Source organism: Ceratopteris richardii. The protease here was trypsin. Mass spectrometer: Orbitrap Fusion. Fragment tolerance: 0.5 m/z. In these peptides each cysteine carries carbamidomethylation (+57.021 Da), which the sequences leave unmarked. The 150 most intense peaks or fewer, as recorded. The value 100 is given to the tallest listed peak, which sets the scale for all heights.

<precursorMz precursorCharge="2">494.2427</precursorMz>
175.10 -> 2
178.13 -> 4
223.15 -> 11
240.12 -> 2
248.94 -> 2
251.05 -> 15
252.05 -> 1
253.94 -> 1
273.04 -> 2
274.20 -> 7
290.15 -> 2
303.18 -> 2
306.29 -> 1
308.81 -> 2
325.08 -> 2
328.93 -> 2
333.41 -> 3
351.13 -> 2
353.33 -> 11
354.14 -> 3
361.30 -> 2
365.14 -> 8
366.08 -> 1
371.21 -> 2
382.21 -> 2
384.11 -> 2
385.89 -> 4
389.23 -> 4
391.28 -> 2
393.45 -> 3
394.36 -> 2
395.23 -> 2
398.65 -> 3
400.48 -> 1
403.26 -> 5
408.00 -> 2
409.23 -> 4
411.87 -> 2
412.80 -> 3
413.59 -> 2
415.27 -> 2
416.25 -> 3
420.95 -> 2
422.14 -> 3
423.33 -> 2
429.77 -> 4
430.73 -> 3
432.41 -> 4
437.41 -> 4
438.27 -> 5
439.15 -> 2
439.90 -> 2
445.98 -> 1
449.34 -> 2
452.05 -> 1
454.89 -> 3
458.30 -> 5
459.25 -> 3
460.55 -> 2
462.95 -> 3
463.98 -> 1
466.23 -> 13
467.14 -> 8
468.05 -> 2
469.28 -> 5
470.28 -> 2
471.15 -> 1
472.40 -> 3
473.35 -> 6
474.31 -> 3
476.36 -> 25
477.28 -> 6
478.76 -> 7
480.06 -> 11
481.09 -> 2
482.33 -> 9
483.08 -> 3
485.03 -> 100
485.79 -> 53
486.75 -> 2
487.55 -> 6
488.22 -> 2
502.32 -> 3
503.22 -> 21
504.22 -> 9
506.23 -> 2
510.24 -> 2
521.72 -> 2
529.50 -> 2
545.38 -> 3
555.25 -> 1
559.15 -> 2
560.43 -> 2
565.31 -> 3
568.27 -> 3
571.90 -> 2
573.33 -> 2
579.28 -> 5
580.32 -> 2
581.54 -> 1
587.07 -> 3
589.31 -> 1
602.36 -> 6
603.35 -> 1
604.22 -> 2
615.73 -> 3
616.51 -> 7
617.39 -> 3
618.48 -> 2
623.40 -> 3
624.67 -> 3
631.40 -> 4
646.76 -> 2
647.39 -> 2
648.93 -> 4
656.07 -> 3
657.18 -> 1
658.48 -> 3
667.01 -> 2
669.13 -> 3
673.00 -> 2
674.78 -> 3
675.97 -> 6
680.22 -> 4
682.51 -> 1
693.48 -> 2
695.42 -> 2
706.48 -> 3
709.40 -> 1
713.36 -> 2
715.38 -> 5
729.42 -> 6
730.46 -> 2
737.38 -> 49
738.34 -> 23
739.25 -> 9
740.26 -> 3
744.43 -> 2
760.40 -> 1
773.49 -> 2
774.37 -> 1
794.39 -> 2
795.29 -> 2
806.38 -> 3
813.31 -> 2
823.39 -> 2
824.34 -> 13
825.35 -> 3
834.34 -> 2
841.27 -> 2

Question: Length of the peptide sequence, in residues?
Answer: Residues: 9.

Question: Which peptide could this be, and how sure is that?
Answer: YSGTVDAFK - firm

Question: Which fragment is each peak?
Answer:
| m/z | ion |
|---|---|
| 365.14 | y3 |
| 480.06 | y4 |
| 579.28 | y5 |
| 737.38 | y7 |
| 824.34 | y8 |
| 251.05 | b2 |
| 806.38 | y8-H2O |
| 223.15 | a2 |
| 485.03 | prec-H2O^2 |
| 366.08 | y3 iso1 |
| 481.09 | y4 iso1 |
| 580.32 | y5 iso1 |
| 738.34 | y7 iso1 |
| 825.35 | y8 iso1 |

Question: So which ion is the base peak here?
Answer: Assignment for m/z 485.03: prec-H2O^2, i.e. the whole peptide after loss of water.

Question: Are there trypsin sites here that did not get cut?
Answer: The peptide contains none.

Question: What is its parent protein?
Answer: Mitochondrial carnitine/acylcarnitine carrier-like protein (KP509_30G033000, A0A8T2R3E1), residues 268 to 276.